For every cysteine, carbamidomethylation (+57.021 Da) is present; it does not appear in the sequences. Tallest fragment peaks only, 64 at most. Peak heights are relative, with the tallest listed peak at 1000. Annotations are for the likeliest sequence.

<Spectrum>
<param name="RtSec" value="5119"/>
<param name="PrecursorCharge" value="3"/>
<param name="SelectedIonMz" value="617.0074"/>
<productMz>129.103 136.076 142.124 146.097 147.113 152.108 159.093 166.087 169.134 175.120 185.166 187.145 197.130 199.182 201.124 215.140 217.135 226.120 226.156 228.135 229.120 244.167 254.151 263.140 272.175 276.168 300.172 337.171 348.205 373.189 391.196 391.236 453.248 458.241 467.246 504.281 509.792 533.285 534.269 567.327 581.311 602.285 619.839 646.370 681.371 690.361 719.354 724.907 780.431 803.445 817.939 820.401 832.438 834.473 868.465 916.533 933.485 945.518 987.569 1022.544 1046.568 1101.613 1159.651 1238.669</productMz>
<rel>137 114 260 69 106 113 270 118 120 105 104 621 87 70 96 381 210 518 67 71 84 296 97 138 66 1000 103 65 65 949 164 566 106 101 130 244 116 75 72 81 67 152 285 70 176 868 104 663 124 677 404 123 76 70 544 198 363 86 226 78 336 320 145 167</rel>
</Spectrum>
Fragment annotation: 175.120 is y1 +R, 276.168 is y2 +T, 391.196 is y3 +D, 504.281 is y4 +L, 690.361 is y5 +W, 803.445 is y6 +I, 916.533 is y7 +I, 987.569 is y8 +A, 1101.613 is y9 +N, 1238.669 is y10 +H, 619.839 is y10²⁺, 724.907 is y12²⁺ +PL, 817.939 is y14²⁺ +GE, 868.465 is y15²⁺ +T, 215.140 is b2 +LT, 933.485 is b9, 467.246 is b9²⁺, 1046.568 is b10 +I, 1159.651 is b11 +I, 373.189 is y3-H2O, 337.171 is y5-NH3²⁺, 780.431 is y13-H2O²⁺, 197.130 is b2-H2O, 254.151 is b3-H2O, 458.241 is b9-H2O²⁺, 187.145 is a2, 244.167 is a3, 201.124 is internal-LD-CO, 229.120 is internal-LD, 272.175 is internal-IW-CO, 300.172 is internal-IW, 348.205 is internal-PLH, 533.285 is internal-PLHNA, 646.370 is internal-PLHNAI, 159.093 is imm(W)
Top candidate: LTGEPLHNAIIWLDTR, near certain
Explained intensity: 72%; Bonds covered: 13 of 15; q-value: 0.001; Precursor neutral mass: 1848.000 Da; Residues the ladder does not order: G3-E4, P5-L6

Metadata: Sample conditions: organism: Montipora capitata; material: skeletal matrix; treatment: non-bleached. Cleaved with trypsin. Instrument: Q Exactive; fragmentation: HCD.